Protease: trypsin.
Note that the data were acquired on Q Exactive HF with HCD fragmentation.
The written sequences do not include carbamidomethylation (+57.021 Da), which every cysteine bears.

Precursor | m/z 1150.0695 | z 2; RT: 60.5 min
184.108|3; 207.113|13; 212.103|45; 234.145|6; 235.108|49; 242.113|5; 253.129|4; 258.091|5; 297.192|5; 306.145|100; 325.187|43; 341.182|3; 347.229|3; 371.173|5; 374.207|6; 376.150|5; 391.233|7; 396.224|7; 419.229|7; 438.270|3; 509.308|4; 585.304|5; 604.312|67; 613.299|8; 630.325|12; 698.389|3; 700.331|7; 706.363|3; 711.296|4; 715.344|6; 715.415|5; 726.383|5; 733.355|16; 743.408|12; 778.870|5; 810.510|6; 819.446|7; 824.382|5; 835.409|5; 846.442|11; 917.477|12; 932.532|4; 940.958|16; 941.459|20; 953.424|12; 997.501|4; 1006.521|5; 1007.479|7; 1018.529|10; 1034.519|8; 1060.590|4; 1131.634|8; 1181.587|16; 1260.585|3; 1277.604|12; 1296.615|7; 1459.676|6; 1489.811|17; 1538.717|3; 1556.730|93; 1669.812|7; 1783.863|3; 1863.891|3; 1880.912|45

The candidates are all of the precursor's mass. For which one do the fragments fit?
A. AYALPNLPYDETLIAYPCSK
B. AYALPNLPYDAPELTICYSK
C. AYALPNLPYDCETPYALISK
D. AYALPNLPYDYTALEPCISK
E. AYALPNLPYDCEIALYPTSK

Choose D, AYALPNLPYDYTALEPCISK. Match counts for b and y ions: 17 for A, 17 for B, 18 for C, 23 for D and 17 for E.

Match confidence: 0.99
Annotation:
y2 +SK 234.145
y3 +I 347.229
y5 +PC 604.312
y6 +E 733.355
y7 +L 846.442
y8 +A 917.477
y9 +T 1018.529
y10 +Y 1181.587
y11 +D 1296.615
y12 +Y 1459.676
y13 +P 1556.730
y13++ 778.870
y14 +L 1669.812
y14++ 835.409
y15 +N 1783.863
y16 +P 1880.912
y16++ 940.958
y17++ +L 997.501
b2 +AY 235.108
b3 +A 306.145
b4 +L 419.229
b6 +PN 630.325
b7 +L 743.408
y6-H2O 715.344
y13-H2O 1538.717
y16-NH3 1863.891
b6-NH3 613.299
b7-NH3 726.383
a2 207.113
a4 391.233
a7 715.415
internal PN-CO 184.108
internal PN 212.103
internal PC 258.091
internal LPN 325.187
internal PCI 371.173
internal LPY 374.207
internal PYD 376.150
internal ALPN 396.224
internal LPNL 438.270
internal PNLPY 585.304
internal PNLPYD 700.331
internal PYDYTA 711.296
y16++ M+1 941.459